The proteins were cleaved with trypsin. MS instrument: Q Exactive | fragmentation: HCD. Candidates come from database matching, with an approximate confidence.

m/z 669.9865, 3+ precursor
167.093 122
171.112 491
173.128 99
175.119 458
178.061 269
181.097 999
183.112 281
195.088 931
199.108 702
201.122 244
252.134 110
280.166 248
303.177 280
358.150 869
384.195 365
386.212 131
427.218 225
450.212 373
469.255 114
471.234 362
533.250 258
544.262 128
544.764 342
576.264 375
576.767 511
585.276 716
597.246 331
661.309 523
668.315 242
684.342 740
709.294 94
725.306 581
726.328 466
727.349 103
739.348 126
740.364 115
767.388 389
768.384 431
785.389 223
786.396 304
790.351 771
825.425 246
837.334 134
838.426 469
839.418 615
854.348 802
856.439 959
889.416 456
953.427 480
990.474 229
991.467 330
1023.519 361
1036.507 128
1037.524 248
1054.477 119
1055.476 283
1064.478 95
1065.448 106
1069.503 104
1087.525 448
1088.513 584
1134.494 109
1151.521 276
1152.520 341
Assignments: 175.119 -> y1 | 726.328 -> y5 | 1055.476 -> y8 | 1152.520 -> y9 | 576.767 -> y9(2+) | 195.088 -> b2 | 358.150 -> b3 | 471.234 -> b4 | 585.276 -> b5 | 684.342 -> b6 | 785.389 -> b7 | 856.439 -> b8 | 709.294 -> y5-NH3 | 767.388 -> b7-H2O | 384.195 -> b7-H2O(2+) | 838.426 -> b8-H2O | 839.418 -> b8-NH3 | 1036.507 -> b10-H2O | 1037.524 -> b10-NH3 | 167.093 -> a2 | 427.218 -> int. PTVE
Call: GHYLNVTAPTVEEM(+15.99)M(+15.99)KR (0.90)
Calculated mass: 2006.9554 Da; Matched intensity: 41%; Cleavages seen: 10 of 16; Precursor neutral mass: 2006.938 Da; Order taken from the database: G1-H2, T10-E12, E13-K16